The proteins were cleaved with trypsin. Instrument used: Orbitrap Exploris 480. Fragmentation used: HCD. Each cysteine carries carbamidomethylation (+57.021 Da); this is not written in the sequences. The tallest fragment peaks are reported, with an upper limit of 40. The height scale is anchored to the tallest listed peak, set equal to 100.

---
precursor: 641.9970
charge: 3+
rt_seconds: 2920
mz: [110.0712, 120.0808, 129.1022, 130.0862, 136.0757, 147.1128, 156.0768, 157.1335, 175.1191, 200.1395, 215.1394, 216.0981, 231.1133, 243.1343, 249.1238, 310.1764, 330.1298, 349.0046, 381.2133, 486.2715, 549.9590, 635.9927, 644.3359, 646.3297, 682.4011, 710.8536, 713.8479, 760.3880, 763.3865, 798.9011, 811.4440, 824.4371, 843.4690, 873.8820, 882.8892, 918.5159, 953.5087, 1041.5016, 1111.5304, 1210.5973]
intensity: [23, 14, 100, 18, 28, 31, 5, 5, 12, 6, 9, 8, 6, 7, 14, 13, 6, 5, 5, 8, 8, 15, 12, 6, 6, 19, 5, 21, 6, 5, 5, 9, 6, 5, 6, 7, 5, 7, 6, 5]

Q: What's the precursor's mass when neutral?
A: Subtract 1.00728 from the m/z and multiply the result by 3: 1922.969 Da.

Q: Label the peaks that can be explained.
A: 147.1128 -> y(1) | 310.1764 -> y(2) | 381.2133 -> y(3) | 918.5159 -> y(8) | 646.3297 -> y(11)(2+) | 710.8536 -> y(12)(2+) | 760.3880 -> y(13)(2+) | 824.4371 -> y(14)(2+) | 549.9590 -> y(14)(3+) | 129.1022 -> y(1)-H2O | 130.0862 -> y(1)-NH3 | 486.2715 -> b(4)-H2O | 713.8479 -> b(12)-H2O(2+) | 763.3865 -> b(13)-H2O(2+) | 798.9011 -> b(14)-H2O(2+) | 249.1238 -> a(2) | 635.9927 -> precursor-H2O(3+) | 120.0808 -> immonium F | 136.0757 -> immonium Y

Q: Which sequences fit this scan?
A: EFKVECNVGRPQVAYK
Match probability: 0.99